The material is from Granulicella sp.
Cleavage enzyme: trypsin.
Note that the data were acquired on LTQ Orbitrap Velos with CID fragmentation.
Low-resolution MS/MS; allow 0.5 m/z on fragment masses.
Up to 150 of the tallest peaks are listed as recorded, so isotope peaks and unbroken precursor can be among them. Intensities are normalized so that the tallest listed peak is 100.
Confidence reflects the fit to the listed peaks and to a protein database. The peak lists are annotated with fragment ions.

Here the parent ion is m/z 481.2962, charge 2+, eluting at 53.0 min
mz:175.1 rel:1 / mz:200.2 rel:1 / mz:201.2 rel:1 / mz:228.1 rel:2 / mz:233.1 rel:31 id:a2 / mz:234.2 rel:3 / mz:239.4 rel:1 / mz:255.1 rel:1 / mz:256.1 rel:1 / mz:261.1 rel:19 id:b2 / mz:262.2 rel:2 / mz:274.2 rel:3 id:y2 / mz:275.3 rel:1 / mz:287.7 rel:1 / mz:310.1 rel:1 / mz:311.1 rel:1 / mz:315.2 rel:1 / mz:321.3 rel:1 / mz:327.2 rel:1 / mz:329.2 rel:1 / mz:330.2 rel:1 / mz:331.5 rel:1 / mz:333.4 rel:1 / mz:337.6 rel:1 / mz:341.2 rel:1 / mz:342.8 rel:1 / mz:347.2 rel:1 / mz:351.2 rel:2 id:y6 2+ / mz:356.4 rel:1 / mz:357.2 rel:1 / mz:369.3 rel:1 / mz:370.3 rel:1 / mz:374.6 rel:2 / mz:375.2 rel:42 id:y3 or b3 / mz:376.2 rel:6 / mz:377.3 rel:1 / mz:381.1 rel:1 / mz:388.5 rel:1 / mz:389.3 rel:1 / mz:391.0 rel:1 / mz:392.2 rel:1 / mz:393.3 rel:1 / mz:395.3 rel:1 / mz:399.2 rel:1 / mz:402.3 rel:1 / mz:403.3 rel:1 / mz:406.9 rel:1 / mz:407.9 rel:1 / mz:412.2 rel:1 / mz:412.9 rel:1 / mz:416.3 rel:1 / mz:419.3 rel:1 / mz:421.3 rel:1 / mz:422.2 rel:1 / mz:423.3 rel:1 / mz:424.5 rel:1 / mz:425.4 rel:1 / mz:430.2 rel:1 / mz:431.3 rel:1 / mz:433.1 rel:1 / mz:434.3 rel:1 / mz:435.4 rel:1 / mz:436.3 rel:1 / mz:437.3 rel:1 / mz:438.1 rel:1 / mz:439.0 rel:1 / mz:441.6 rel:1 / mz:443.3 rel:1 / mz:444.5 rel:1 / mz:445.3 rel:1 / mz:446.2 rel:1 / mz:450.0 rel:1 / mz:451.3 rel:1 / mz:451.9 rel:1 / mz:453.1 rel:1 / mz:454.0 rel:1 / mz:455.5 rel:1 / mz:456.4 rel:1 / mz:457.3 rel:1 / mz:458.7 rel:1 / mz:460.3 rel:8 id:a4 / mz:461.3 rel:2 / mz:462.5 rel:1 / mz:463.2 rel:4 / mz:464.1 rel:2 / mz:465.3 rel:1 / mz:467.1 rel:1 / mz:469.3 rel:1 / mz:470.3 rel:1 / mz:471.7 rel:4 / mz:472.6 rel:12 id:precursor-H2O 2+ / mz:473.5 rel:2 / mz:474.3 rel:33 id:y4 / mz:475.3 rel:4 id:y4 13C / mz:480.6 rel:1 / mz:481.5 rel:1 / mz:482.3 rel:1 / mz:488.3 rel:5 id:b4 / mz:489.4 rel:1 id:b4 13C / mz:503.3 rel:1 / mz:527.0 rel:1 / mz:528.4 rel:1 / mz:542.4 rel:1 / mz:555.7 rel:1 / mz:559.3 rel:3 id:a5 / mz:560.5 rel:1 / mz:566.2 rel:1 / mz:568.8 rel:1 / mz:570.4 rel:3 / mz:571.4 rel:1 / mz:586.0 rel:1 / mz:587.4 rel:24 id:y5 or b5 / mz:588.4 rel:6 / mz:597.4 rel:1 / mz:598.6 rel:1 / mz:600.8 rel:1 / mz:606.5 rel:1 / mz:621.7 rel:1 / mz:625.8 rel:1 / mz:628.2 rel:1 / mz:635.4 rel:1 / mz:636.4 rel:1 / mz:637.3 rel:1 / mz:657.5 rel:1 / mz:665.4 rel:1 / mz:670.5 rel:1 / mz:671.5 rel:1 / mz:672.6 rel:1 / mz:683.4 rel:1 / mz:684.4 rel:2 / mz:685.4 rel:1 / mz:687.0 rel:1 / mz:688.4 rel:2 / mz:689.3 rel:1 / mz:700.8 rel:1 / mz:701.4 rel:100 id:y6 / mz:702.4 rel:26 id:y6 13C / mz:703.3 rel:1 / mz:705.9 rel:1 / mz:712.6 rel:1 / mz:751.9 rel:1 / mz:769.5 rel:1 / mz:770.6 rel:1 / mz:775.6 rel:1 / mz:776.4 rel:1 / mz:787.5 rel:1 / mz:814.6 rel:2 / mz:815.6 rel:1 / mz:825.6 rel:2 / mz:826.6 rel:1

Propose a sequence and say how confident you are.
FINLVTVR
Assignment confidence: 99%